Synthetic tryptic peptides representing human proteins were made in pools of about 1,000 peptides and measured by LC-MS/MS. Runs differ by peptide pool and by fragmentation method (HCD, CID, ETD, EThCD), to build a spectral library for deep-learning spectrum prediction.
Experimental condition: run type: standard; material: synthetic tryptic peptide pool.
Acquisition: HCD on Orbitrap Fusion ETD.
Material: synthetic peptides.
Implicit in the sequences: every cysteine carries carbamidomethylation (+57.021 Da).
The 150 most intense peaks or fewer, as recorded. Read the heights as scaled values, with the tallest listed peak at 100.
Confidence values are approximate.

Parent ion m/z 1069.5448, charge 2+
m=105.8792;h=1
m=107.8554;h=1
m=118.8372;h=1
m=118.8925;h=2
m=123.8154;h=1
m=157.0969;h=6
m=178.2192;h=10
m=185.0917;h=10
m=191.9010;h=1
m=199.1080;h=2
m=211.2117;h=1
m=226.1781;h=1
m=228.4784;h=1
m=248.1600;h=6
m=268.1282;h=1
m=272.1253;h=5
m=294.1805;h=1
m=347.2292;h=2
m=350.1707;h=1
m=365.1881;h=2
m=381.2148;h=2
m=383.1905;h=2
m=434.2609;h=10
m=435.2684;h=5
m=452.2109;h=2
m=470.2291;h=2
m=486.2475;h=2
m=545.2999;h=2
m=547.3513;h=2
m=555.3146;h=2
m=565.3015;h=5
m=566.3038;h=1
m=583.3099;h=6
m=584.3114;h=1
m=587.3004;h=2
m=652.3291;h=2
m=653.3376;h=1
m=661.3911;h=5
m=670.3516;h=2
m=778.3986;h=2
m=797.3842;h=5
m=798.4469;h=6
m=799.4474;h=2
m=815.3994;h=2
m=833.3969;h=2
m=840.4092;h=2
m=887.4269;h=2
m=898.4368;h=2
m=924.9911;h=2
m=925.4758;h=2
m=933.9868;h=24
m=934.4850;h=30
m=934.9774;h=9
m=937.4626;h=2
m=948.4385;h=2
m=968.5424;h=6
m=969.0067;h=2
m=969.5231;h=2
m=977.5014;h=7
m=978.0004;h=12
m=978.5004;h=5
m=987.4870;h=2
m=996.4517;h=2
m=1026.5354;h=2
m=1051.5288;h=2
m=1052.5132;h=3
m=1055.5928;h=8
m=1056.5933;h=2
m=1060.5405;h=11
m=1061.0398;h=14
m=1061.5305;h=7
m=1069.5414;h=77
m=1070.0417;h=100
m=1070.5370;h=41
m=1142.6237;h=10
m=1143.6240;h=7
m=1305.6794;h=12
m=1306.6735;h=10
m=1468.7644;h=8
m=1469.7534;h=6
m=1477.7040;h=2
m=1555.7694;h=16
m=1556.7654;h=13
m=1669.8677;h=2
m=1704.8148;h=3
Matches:
1. SPSPTLSYYSSGLHNISVTK - 99%
PTMs: none; Precursor mass error: +2.8 ppm; Share of listed intensity explained: 91%; Bonds covered: 15 of 19; Measured neutral mass: 2137.075 Da
Assignments:
y2 248.16
y3 347.23
y4 434.26
y5 547.35
y6 661.39
y7 798.45
y9 968.54
y10 1055.59
y11 1142.62
y12 1305.68
y13 1468.76
y14 1555.77
y14++ 778.40
y17++ 933.99
y18++ 977.50
b2 185.09
b3 272.13
b5 470.23
b6 583.31
b7 670.35
b8 833.40
b9 996.45
b14 1477.70
b16 1704.81
y17-H2O++ 924.99
y17-NH3++ 925.48
y18-NH3++ 969.01
b5-H2O 452.21
b6-H2O 565.30
b7-H2O 652.33
b8-H2O 815.40
b17-H2O++ 887.43
b18-NH3++ 937.46
b19-H2O++ 987.49
a2 157.10
a6 555.31
p-H2O++ 1060.54
p++ 1069.54
internal PT 199.11
internal LHN 365.19
internal PSPT 383.19
y4 13C 435.27
b6-H2O 13C 566.30
b6 13C 584.31
b7-H2O 13C 653.34
y7 13C 799.45
y17++ 13C 934.49
y17++ 13C2 934.98
y18-NH3++ 13C 969.52
y18++ 13C 978.00
y18++ 13C2 978.50
y10 13C 1056.59
p-H2O++ 13C 1061.04
p-H2O++ 13C2 1061.53
p++ 13C 1070.04
p++ 13C2 1070.54
y11 13C 1143.62
y12 13C 1306.67
y13 13C 1469.75
y14 13C 1556.77